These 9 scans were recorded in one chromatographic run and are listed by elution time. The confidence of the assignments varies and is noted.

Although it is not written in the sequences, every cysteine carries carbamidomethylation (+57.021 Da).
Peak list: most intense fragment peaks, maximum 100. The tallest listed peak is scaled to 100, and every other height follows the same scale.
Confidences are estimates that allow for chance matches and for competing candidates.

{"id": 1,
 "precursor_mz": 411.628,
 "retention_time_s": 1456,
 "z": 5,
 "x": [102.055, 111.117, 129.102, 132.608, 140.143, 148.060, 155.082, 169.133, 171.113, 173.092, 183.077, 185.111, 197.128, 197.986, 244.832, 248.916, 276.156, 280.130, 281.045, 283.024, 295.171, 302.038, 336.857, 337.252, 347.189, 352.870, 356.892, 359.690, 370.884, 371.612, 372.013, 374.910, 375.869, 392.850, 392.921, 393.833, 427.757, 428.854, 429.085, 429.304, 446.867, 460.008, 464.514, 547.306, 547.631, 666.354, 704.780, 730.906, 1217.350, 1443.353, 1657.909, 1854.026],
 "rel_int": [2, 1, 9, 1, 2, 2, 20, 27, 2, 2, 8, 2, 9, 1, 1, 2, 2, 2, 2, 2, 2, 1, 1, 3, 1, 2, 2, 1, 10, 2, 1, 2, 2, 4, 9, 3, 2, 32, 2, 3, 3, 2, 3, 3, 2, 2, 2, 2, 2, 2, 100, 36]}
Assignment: EAPVPTKTKVAVDENKAKE
Estimated confidence: probable, 90%
Peak annotations: 1657.91 is y15, 1854.03 is y17, 169.13 is int(PV-CO), 197.13 is int(PV), 183.08 is b2-H2O, 148.06 is y1, 371.61 is y17^5+, 173.09 is a2, 171.11 is int(VA), 295.17 is y5^2+, 276.16 is y2, 666.35 is y12^2+, 102.06 is a1, 280.13 is b3-H2O, 359.69 is y6^2+, 347.19 is y3

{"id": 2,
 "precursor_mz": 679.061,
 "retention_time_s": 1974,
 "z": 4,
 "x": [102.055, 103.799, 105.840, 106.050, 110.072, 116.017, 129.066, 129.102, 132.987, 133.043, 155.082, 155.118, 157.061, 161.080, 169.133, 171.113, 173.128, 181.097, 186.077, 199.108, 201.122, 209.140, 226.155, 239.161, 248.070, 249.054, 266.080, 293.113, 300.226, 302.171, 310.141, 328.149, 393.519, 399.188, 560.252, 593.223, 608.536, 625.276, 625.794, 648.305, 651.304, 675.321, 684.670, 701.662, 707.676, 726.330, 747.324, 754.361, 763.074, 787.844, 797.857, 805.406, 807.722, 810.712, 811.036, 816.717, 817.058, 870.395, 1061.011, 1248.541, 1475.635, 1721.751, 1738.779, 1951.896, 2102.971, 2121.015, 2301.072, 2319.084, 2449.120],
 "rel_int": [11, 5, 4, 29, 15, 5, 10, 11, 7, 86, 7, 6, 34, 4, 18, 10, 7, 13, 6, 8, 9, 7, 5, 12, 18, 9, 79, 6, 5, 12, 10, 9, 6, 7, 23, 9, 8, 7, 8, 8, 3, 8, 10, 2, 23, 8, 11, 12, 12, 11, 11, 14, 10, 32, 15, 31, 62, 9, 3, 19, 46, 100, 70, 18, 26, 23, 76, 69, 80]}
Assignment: RSYSCQVTHEGSTVEKTVAPTECS
Estimated confidence: probable, 90%
Peak annotations: 1721.75 is b15, 133.04 is imm C(cam), 266.08 is y2, 2301.07 is b21-H2O, 2319.08 is b21, 817.06 is b22^3+ isotope, 1475.64 is b13-H2O, 816.72 is b22^3+, 106.05 is y1, 2102.97 is b19-H2O, 707.68 is b19^3+, 2121.02 is b19, 560.25 is b9^2+, 1248.54 is b10, 248.07 is y2-H2O, 110.07 is imm H, 181.10 is int(PT-H2O), 787.84 is b14-H2O^2+, 102.06 is imm E, 797.86 is y15^2+, 747.32 is b13^2+, 171.11 is int(VA), 310.14 is int(PTE-H2O), 328.15 is int(PTE), 593.22 is y5, 201.12 is int(VT), 199.11 is int(PT), 173.13 is int(VT-CO), 399.19 is int(APTE), 1061.01 is b19^2+

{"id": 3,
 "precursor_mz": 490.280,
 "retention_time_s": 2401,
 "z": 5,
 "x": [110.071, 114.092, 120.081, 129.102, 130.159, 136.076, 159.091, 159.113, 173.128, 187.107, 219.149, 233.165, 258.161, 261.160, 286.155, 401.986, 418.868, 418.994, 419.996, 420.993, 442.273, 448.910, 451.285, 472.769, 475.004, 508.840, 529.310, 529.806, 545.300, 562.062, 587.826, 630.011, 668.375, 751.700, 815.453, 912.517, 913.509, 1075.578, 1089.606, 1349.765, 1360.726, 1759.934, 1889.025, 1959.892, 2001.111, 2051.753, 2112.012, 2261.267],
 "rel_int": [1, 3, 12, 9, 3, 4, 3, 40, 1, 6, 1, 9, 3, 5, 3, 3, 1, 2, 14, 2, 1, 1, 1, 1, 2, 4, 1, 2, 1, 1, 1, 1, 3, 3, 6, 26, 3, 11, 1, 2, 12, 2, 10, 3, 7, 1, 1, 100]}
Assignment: SVFLIKGDKVWVYPPEKKEKG
Estimated confidence: probable, 90%
Peak annotations: 2261.27 is y19, 159.11 is a2, 912.52 is y8, 120.08 is imm F, 1360.73 is y11, 1075.58 is y9, 233.17 is int(FL-CO), 2001.11 is y17, 187.11 is b2, 815.45 is y7, 261.16 is int(FL), 136.08 is imm Y, 286.16 is int(VW), 258.16 is int(VW-CO), 159.09 is imm W, 1759.93 is y15, 587.83 is y10^2+, 630.01 is y16^3+

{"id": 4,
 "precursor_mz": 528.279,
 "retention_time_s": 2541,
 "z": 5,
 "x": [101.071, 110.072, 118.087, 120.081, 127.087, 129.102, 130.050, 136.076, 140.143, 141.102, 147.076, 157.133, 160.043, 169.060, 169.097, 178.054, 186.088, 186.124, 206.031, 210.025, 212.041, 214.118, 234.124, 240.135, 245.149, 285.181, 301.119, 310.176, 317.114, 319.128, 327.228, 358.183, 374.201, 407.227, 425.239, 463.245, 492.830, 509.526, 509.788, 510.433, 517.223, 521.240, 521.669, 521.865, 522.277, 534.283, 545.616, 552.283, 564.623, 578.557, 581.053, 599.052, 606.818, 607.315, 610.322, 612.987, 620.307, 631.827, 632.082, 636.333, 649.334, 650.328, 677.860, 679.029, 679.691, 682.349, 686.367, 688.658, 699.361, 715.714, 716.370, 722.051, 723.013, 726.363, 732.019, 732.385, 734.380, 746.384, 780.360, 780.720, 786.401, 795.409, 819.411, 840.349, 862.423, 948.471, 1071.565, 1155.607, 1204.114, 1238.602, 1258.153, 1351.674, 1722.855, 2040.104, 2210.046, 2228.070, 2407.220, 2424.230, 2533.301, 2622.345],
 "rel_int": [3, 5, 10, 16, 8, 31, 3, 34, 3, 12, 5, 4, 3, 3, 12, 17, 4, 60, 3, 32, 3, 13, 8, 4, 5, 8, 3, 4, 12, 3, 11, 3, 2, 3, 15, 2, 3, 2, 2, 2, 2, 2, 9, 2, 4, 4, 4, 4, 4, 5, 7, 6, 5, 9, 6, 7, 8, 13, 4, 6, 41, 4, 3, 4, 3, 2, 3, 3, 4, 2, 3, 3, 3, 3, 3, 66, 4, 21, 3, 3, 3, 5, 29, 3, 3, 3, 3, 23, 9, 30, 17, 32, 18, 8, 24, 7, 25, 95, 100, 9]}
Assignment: NVNFQKAINEKLGQYASPTAKRC
Estimated confidence: confident, 99%
Peak annotations: 2424.23 is y21, 732.39 is y6, 186.12 is a2, 136.08 is imm Y, 1351.67 is y12, 1238.60 is y11, 819.41 is y7, 2407.22 is y21-NH3, 1155.61 is y20^2+, 1722.86 is y15, 120.08 is imm F, 214.12 is b2, 1204.11 is y21-NH3^2+, 636.33 is y17^3+, 534.28 is y4, 186.09 is int(GQ), 679.03 is y18^3+, 101.07 is imm Q, 358.18 is y6-NH3^2+, 463.25 is y3

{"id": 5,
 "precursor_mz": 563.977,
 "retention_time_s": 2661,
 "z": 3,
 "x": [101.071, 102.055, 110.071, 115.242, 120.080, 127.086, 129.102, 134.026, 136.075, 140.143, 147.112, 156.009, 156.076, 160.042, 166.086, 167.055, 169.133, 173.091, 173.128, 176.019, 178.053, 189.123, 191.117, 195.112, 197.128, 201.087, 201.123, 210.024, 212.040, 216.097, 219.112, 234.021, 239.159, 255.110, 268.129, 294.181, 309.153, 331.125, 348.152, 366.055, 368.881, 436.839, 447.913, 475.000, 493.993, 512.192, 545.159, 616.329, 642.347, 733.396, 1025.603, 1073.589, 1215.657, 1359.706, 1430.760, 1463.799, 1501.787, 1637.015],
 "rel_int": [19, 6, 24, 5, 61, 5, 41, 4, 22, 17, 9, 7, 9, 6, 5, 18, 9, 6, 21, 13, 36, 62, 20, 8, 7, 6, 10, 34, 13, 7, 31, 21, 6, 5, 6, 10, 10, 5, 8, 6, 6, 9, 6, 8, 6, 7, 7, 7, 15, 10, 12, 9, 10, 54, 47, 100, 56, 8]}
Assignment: FAEEGKKLVAASQAALG
Estimated confidence: probable, 90%
Peak annotations: 189.12 is y2, 120.08 is imm F, 1501.79 is b15, 1359.71 is b13, 1430.76 is b14, 219.11 is b2, 191.12 is a2, 101.07 is imm Q, 1073.59 is b10, 348.15 is b3, 616.33 is b12^2+, 102.06 is imm E

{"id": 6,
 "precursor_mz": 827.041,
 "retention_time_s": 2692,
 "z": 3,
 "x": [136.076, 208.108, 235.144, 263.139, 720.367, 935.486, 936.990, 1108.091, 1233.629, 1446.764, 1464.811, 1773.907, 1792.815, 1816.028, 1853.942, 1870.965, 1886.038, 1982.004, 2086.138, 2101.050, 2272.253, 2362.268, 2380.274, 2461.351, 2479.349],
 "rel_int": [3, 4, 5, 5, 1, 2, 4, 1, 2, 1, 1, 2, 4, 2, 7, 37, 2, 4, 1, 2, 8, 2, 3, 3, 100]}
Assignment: VDSGNDVTDIADDGCPKPPEIAHG
Estimated confidence: possible, 60%
Peak annotations: 1792.82 is y17, 720.37 is y7

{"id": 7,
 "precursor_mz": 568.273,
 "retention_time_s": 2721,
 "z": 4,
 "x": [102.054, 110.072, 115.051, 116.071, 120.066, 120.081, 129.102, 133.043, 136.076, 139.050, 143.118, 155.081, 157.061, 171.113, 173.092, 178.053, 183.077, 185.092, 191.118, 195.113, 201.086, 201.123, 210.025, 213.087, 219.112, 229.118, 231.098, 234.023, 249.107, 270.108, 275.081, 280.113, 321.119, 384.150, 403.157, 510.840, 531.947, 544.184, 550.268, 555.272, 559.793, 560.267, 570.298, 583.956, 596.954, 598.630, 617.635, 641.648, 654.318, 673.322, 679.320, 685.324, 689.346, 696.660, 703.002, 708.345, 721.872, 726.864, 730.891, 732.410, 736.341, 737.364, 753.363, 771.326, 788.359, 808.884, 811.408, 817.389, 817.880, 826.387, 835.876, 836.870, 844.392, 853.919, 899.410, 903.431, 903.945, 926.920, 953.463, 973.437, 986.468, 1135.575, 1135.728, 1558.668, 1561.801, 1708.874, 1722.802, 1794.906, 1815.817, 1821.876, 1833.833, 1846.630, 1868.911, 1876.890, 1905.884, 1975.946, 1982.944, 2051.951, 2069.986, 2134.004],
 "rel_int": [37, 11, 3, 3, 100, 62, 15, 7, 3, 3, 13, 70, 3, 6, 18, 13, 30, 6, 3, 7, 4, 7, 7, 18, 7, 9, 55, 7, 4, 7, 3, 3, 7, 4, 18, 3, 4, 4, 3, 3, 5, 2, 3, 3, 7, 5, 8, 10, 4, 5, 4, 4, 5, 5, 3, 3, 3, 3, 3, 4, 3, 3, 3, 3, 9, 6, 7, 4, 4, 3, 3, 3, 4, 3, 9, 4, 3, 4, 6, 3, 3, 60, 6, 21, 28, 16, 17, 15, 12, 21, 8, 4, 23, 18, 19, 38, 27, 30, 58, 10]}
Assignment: EASNCFAIRHFENKFAVET
Estimated confidence: confident, 99%
Peak annotations: 120.07 is y1, 120.08 is imm F, 2069.99 is y17, 231.10 is y2-H2O, 102.05 is a1, 2051.95 is y17-H2O, 183.08 is b2-H2O, 1561.80 is y13, 1982.94 is y16, 1868.91 is y15, 1558.67 is b13-H2O, 1905.88 is b16-NH3, 173.09 is a2, 1708.87 is y14, 143.12 is int(AV-CO), 110.07 is imm H, 2134.00 is b18-NH3, 229.12 is int(VE), 1833.83 is b15-H2O, 201.12 is int(VE-CO), 219.11 is int(FA), 270.11 is b3-H2O, 133.04 is imm C(cam), 171.11 is int(AV), 689.35 is y11^2+, 544.18 is b5-H2O, 201.09 is b2, 384.15 is b4-H2O, 249.11 is y2, 844.39 is b14-NH3^2+, 191.12 is int(FA-CO), 570.30 is y14^3+, 275.08 is int(NC)

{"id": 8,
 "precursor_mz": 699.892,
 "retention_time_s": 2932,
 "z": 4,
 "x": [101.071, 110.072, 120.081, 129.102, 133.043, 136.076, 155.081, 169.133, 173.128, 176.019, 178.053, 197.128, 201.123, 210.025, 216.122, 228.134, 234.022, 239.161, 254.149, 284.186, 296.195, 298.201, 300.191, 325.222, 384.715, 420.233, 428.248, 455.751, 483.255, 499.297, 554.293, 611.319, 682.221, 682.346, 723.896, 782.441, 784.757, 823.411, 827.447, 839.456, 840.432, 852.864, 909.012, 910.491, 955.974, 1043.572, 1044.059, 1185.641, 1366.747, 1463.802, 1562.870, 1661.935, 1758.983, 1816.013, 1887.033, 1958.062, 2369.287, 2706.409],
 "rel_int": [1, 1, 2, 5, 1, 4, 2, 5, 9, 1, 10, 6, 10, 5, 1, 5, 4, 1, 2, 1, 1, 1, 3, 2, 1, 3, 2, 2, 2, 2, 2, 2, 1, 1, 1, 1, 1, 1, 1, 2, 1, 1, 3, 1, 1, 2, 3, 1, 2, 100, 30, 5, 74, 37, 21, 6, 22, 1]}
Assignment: INQELIQAKKLLQDISEARCKGLQ
Estimated confidence: probable, 90%
Peak annotations: 1887.03 is y16, 1958.06 is y17, 228.13 is b2, 839.46 is b7, 428.25 is y4-NH3, 1043.57 is y18^2+, 910.49 is b8, 827.45 is b21^3+, 101.07 is imm Q, 784.76 is b20^3+, 133.04 is imm C(cam)

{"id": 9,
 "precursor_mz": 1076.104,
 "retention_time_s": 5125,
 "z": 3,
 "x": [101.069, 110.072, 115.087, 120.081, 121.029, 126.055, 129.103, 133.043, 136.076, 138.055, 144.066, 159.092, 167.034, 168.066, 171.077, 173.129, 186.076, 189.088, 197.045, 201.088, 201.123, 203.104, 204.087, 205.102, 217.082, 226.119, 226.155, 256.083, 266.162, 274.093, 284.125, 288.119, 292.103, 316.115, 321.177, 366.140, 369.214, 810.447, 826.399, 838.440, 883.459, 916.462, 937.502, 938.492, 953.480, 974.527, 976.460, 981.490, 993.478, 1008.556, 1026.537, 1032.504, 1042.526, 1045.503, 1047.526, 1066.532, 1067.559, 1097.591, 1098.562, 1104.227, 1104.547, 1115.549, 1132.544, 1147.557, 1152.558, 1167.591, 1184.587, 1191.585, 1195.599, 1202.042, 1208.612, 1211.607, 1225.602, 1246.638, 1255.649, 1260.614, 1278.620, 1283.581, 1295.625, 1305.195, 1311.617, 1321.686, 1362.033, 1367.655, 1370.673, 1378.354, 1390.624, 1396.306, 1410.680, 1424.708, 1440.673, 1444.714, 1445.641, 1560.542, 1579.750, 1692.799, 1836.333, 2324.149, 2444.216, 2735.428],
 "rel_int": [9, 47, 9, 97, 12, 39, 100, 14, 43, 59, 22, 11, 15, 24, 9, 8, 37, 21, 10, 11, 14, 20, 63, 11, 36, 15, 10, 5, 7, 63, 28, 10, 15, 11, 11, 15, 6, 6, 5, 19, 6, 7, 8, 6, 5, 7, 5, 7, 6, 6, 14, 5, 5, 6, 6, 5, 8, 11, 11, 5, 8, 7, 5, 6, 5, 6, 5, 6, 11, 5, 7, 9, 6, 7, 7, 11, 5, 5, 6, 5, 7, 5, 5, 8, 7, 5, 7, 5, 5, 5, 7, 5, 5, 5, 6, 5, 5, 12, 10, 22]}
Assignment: unidentified

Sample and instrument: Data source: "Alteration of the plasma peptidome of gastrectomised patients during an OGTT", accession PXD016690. Origin (species): Homo sapiens. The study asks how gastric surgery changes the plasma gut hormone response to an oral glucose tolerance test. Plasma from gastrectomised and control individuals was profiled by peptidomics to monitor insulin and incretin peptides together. Sample conditions: material: blood plasma; extract: acetonitrile precipitation and HLB solid-phase extraction (peptides). The workflow contained no protease digestion step. Instrument for these spectra: Q Exactive.